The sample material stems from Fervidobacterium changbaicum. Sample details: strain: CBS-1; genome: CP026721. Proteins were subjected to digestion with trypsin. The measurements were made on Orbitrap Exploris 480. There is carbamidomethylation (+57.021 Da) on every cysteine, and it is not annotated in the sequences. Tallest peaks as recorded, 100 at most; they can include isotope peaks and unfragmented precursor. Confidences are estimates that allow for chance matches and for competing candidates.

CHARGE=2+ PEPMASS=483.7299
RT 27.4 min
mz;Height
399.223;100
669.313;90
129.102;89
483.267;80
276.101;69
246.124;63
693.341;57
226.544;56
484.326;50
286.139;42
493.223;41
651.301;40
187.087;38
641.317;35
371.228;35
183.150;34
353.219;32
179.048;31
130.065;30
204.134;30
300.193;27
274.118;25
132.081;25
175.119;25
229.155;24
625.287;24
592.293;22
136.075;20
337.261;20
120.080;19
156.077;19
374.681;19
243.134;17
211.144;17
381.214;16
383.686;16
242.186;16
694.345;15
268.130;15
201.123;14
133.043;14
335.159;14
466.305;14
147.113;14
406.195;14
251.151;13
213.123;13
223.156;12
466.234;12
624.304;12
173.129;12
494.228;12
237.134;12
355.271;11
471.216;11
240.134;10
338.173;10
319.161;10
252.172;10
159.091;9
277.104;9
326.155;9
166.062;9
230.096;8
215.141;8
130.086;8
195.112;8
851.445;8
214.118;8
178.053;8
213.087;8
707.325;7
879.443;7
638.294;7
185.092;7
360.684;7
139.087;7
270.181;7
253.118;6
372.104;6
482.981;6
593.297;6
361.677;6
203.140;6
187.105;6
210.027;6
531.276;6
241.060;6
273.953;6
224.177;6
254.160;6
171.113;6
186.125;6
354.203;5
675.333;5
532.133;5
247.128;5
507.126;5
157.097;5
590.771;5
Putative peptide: SWTVSSDGK (firm, 99%)
Calculated monoisotopic mass: 965.4454 Da; Error: -0.2 ppm; Intensity explained: 23%; Backbone bonds with an ion: 7 of 8; From protein: ABC transporter substrate-binding protein (CBS1_02645, A0ABX5QQT9); Position in protein: 90-98; Taxon: Fervidobacterium changbaicum; Neutral mass: 965.445 Da; Stretches of unproven order: S1-W2
Peaks accounted for: 129.102 y1-H2O+, 130.086 y1-NH3+, 147.113 y1+, 159.091 imm. W, 186.125 y2-H2O+, 187.105 y2-NH3+, 204.134 y2+, 246.124 a2+, 247.128 a2+ isotope, 274.118 b2+, 319.161 y3+, 338.173 y7-H2O++, 406.195 y4+, 493.223 y5+, 494.228 y5+ isotope, 592.293 y6+, 593.297 y6+ isotope, 675.333 y7-H2O+, 693.341 y7+, 694.345 y7+ isotope